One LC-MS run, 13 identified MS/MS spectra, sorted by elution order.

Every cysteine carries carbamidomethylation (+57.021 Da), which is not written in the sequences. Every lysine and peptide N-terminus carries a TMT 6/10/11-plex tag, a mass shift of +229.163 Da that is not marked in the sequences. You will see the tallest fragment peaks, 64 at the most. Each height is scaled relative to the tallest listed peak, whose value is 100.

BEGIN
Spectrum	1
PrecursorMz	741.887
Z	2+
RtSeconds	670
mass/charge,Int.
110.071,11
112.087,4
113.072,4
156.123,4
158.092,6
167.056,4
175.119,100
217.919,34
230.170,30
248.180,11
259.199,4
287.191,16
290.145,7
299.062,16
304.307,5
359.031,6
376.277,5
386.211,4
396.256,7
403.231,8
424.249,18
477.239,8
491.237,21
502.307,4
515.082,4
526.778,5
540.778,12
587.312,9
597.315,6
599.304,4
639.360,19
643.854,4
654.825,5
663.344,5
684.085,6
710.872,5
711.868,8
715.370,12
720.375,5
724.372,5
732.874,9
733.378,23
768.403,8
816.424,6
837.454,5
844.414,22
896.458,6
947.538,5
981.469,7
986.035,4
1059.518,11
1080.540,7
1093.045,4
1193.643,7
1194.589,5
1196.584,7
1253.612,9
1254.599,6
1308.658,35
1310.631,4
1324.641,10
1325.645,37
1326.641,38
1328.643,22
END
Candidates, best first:
1. GHYQEHVIDR: 99%
Mods: only the fixed ones
Theoretical neutral mass: 1481.7578 Da
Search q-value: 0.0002
Fragment annotation: 110.071 = immonium H, 112.087 = immonium R-NH3, 158.092 = y1-NH3, 175.119 = y1, 230.170 = whole tag, 259.199 = a1, 287.191 = b1, 290.145 = y2, 396.256 = a2, 403.231 = y3, 424.249 = b2, 491.237 = b6^2, 502.307 = y4, 540.778 = b7^2, 587.312 = b3, 597.315 = b8^2, 639.360 = y5, 654.825 = b9^2, 715.370 = b4, 732.874 = parent-H2O^2, 733.378 = parent-NH3^2, 768.403 = y6, 816.424 = a5, 844.414 = b5, 896.458 = y7, 981.469 = b6, 1059.518 = y8, 1080.540 = b7, 1193.643 = b8, 1196.584 = y9, 1308.658 = b9

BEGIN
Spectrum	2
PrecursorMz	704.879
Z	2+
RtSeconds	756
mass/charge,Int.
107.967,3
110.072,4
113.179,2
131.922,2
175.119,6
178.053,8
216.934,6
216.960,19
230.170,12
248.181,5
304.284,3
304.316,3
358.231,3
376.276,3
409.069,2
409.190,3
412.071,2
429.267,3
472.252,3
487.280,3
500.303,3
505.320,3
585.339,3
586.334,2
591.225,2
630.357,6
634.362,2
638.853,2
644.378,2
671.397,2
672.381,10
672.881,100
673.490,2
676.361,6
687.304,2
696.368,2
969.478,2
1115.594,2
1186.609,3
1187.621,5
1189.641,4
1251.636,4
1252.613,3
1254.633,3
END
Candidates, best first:
1. GAAAM(+15.99)QEEK: 90%
Mods: oxidation on M5
Theoretical neutral mass: 1407.7434 Da
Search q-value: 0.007
Fragment annotation: 230.170 = whole tag, 358.231 = b2, 376.276 = y1, 429.267 = b3, 500.303 = b4, 505.320 = y2, 634.362 = y3, 672.881 = parent-CH4SO^2, 696.368 = parent-NH3^2

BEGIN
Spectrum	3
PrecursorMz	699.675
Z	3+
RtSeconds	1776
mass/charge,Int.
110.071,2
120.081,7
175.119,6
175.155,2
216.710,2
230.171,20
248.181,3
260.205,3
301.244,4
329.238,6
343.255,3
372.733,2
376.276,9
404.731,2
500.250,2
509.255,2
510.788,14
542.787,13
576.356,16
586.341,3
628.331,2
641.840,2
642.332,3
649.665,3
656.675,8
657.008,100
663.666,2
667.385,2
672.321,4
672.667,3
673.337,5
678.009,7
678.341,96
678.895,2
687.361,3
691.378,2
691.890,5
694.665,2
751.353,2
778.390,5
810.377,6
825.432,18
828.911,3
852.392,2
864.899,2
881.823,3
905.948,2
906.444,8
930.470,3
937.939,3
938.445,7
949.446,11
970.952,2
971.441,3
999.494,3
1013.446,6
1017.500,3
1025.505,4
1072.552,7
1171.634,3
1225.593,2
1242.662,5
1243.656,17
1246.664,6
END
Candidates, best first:
1. M(+15.99)TGSEFDFEEM(+15.99)KR: 90%
Mods: oxidation on M1 and oxidation on M11
Theoretical neutral mass: 2095.9960 Da
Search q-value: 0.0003
Fragment annotation: 120.081 = immonium F, 175.119 = y1, 230.171 = whole tag, 372.733 = y4-CH4SO^2, 404.731 = y4^2, 510.788 = y6-CH4SO^2, 542.787 = y6^2, 678.341 = parent-CH4SO^3, 751.353 = b5, 810.377 = y11^2, 852.392 = y12-NH3^2, 949.446 = b7-CH4SO, 1013.446 = b7

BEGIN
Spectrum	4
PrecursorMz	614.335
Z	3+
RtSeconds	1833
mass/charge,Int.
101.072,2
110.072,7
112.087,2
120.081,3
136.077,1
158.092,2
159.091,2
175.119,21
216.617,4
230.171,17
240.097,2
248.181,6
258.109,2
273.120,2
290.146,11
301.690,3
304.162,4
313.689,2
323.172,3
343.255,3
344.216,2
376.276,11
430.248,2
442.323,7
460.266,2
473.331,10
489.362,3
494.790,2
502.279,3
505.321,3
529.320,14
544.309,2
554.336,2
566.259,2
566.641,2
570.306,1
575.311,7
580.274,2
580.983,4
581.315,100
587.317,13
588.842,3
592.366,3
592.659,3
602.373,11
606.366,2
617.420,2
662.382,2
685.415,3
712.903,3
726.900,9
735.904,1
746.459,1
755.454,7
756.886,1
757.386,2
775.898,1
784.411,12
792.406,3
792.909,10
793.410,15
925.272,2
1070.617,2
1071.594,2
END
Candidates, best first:
1. EAVPPQAGEMPEK: 90%
Mods: only the fixed ones
Theoretical neutral mass: 1839.9806 Da
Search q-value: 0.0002
Fragment annotation: 101.072 = immonium Q, 230.171 = whole tag, 301.690 = y3^2, 376.276 = y1, 430.248 = b2, 505.321 = y2, 529.320 = b3, 602.373 = y3

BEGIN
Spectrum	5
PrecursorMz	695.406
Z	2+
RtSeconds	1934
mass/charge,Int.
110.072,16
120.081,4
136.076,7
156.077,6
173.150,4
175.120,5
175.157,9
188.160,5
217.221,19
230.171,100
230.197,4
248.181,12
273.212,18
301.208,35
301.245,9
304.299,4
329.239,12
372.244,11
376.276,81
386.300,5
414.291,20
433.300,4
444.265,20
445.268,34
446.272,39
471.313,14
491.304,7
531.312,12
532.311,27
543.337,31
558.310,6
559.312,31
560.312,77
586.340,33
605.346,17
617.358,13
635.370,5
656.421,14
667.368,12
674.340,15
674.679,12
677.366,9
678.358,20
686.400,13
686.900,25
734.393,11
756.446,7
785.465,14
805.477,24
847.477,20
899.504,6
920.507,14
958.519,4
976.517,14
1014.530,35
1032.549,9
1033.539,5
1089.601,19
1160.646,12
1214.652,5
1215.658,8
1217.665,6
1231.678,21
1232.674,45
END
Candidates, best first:
1. ALELENDK: 99%
Mods: only the fixed ones
Theoretical neutral mass: 1388.7917 Da
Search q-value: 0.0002
Fragment annotation: 230.171 = whole tag, 273.212 = a1, 301.208 = b1, 376.276 = y1, 386.300 = a2, 414.291 = b2, 491.304 = y2, 543.337 = b3, 605.346 = y3, 656.421 = b4, 686.400 = parent-H2O^2, 686.900 = parent-NH3^2, 734.393 = y4, 785.465 = b5, 847.477 = y5, 899.504 = b6, 958.519 = y6-H2O, 976.517 = y6, 1014.530 = b7, 1089.601 = y7

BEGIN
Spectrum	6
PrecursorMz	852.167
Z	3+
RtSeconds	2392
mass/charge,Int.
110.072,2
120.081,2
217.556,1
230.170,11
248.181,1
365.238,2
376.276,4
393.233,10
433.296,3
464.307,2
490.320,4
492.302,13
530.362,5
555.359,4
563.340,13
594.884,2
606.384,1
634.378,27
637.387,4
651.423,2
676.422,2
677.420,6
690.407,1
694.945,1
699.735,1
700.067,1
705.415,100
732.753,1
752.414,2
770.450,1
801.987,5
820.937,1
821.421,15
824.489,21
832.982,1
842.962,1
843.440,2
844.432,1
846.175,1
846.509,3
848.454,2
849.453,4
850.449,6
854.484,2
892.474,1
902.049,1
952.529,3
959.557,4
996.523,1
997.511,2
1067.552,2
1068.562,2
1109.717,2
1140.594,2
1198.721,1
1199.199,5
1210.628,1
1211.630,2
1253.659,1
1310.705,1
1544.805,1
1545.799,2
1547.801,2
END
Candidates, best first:
1. KKDEISVDSLDFNK: 90%
Mods: only the fixed ones
Theoretical neutral mass: 2553.4825 Da
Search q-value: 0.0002
Fragment annotation: 120.081 = immonium F, 230.170 = whole tag, 376.276 = y1, 490.320 = y2, 530.362 = b3^2, 594.884 = b4^2, 637.387 = y3, 651.423 = b5^2, 694.945 = b6^2, 752.414 = y4, 801.987 = b8^2, 846.175 = parent-H2O^3, 846.509 = parent-H2O^3 M+1, 902.049 = b10^2, 952.529 = y6, 959.557 = b11^2, 1067.552 = y7, 1068.562 = y7 M+1, 1253.659 = y9

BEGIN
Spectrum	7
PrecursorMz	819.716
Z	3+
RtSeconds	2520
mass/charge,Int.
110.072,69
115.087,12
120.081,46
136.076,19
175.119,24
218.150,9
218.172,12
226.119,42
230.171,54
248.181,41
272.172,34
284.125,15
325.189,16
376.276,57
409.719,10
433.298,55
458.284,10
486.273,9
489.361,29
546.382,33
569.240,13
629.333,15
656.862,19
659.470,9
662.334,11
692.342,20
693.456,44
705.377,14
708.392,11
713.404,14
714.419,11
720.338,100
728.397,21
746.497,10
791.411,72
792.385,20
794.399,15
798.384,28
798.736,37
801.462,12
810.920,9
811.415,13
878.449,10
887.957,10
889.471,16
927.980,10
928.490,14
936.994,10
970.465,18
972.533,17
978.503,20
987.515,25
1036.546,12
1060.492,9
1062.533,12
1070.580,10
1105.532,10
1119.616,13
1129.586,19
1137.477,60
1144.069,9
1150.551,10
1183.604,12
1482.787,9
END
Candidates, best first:
1. DQM(+15.99)VVAFFHPYCNAGGGGER: 90%
Mods: oxidation on M3
Theoretical neutral mass: 2456.1204 Da
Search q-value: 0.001
Fragment annotation: 110.072 = immonium H, 120.081 = immonium F, 136.076 = immonium Y, 175.119 = y1, 230.171 = whole tag, 569.240 = y11^2, 798.384 = parent-CH4SO^3, 889.471 = b6, 972.533 = b7-CH4SO, 1036.546 = b7, 1137.477 = y11, 1183.604 = b8

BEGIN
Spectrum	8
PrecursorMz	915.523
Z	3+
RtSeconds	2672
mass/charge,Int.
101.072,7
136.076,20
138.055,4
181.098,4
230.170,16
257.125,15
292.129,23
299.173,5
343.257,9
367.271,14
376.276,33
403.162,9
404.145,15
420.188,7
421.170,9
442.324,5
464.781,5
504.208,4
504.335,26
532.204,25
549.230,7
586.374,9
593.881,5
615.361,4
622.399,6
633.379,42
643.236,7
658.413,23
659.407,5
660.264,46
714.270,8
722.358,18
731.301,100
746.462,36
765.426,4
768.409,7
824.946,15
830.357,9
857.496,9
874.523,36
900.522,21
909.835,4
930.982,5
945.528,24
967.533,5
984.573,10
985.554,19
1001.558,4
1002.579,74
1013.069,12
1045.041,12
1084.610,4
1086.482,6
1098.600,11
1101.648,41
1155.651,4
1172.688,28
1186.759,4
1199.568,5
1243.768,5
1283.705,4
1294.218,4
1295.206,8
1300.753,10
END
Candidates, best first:
1. IVGSPFDPTTEQGPQIDKK: 90%
Mods: only the fixed ones
Theoretical neutral mass: 2743.5365 Da
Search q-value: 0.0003
Fragment annotation: 101.072 = immonium Q, 230.170 = whole tag, 343.257 = b1, 367.271 = y2^2, 376.276 = y1, 442.324 = b2, 586.374 = b4, 593.881 = y6^2, 622.399 = y7^2, 900.522 = y12^2, 909.835 = parent-NH3^3, 945.528 = b7, 1186.759 = y6, 1243.768 = y7

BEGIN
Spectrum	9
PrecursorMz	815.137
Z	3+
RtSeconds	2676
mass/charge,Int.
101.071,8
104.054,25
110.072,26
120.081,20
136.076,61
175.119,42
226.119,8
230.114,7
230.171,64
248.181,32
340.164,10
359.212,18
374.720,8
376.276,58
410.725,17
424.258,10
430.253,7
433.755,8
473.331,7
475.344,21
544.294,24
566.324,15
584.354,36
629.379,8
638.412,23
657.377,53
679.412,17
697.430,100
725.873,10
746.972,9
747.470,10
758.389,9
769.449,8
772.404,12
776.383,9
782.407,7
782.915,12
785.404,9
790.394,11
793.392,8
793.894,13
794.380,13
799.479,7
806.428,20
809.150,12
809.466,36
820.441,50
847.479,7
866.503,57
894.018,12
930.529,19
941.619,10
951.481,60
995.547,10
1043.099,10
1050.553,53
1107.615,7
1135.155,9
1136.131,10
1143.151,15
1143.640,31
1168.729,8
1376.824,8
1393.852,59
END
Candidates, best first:
1. EANIYMVPQNIKPALQR: 99%
Mods: only the fixed ones
Theoretical neutral mass: 2442.3823 Da
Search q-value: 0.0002
Fragment annotation: 101.071 = immonium Q, 104.054 = immonium M, 136.076 = immonium Y, 175.119 = y1, 226.119 = internal PQ, 230.171 = whole tag, 340.164 = internal PQN, 359.212 = b1, 430.253 = b2, 544.294 = b3, 584.354 = y5, 657.377 = b4, 697.430 = y10^2, 746.972 = y11^2, 747.470 = y11^2 M+1, 809.466 = parent-NH3^3, 820.441 = b5, 894.018 = y13^2, 930.529 = b12^2, 941.619 = y6, 951.481 = b6, 1043.099 = y16^2, 1050.553 = b7, 1135.155 = b16^2, 1168.729 = y8, 1376.824 = y10-NH3, 1393.852 = y10

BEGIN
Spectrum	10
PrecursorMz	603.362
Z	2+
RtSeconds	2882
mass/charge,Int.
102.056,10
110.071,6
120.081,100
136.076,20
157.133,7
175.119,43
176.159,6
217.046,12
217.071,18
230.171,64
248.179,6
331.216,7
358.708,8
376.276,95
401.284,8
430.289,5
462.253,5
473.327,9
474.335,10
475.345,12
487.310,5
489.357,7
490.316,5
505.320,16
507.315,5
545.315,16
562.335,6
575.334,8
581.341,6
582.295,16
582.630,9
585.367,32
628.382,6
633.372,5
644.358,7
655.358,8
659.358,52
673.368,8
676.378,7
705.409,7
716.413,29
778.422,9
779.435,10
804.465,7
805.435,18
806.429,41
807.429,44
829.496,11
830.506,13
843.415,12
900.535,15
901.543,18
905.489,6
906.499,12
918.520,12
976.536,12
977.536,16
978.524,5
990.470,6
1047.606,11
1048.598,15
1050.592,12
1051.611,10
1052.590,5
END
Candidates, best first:
1. TMLTELLR: 90%
Mods: only the fixed ones
Theoretical neutral mass: 1204.7052 Da
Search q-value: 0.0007
Fragment annotation: 102.056 = immonium E, 175.119 = y1, 230.171 = whole tag, 331.216 = b1, 401.284 = y3, 462.253 = b2, 575.334 = b3, 676.378 = b4, 805.435 = b5, 918.520 = b6

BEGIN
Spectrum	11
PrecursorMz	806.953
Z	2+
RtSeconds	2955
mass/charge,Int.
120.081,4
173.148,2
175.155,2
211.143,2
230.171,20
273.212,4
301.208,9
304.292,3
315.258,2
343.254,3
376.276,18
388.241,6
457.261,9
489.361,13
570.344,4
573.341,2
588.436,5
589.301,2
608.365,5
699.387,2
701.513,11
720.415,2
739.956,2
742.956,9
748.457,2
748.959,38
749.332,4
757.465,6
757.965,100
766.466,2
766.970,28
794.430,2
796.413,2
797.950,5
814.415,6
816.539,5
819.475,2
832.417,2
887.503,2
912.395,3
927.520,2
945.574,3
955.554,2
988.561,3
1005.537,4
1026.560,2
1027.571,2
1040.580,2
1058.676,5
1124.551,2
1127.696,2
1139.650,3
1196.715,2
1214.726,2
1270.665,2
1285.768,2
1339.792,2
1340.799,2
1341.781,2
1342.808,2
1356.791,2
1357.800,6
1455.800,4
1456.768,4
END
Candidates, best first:
1. LTEFVADMTK: 90%
Mods: only the fixed ones
Theoretical neutral mass: 1611.8948 Da
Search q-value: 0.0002
Fragment annotation: 120.081 = immonium F, 230.171 = whole tag, 315.258 = a1, 343.254 = b1, 376.276 = y1, 573.341 = b3, 608.365 = y3, 720.415 = b4, 794.430 = y5, 797.950 = parent-H2O^2, 819.475 = b5, 1005.537 = b7, 1040.580 = y7, 1270.665 = y9

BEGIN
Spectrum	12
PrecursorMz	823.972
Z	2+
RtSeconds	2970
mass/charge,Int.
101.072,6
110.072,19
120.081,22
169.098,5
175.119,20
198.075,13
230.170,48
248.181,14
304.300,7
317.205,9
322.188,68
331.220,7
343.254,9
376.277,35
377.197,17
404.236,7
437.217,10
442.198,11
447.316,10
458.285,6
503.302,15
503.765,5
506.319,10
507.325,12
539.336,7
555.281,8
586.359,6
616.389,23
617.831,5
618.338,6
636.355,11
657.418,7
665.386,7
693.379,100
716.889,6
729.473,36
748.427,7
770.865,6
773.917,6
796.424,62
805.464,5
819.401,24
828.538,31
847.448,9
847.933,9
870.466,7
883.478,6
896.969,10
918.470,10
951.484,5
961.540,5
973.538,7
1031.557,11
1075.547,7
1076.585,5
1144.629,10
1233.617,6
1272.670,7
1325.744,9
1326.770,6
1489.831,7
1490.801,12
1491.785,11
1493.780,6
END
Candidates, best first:
1. SSVLLVPLGDDFR: 99%
Mods: only the fixed ones
Theoretical neutral mass: 1645.9242 Da
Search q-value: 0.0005
Fragment annotation: 120.081 = immonium F, 175.119 = y1, 230.170 = whole tag, 317.205 = b1, 322.188 = y2, 404.236 = b2, 437.217 = y3, 503.302 = b3, 616.389 = b4, 729.473 = b5, 819.401 = y7, 828.538 = b6, 918.470 = y8, 1031.557 = y9, 1144.629 = y10, 1325.744 = b11

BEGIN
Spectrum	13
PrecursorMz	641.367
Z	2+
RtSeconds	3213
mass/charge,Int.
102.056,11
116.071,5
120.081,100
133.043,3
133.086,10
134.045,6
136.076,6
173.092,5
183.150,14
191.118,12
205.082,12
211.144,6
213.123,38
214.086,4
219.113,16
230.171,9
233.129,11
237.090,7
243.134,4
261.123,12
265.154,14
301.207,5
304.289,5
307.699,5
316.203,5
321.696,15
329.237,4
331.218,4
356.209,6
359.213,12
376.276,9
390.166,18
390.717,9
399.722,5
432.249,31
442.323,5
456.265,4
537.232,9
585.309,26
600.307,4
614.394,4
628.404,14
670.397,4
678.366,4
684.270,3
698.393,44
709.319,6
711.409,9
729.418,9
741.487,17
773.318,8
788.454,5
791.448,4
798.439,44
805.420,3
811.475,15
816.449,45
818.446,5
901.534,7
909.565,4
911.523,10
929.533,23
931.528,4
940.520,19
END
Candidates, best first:
1. VLWIPACPP: 90%
Mods: only the fixed ones
Theoretical neutral mass: 1280.7154 Da
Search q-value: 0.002
Fragment annotation: 116.071 = y1, 133.043 = immonium C(cam), 213.123 = y2, 230.171 = whole tag, 329.237 = b1, 442.323 = b2, 628.404 = b3, 741.487 = b4
Likely interfering peptide: EPELLEPIPYEFM(+15.99)A (3+, m/z 641.66): 237.090 = y2, 456.265 = b2, 585.309 = b3, 698.393 = b4, 773.318 = y6, 811.475 = b5, 940.520 = b6

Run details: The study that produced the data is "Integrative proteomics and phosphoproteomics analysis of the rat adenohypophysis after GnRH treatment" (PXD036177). This one is from Rattus norvegicus. The sample: material: adenohypophysis; multiplexed conditions: negative control and GnRH (gonadorelin) treated. The peptides result from digestion with trypsin. Acquired on Q Exactive HF with HCD.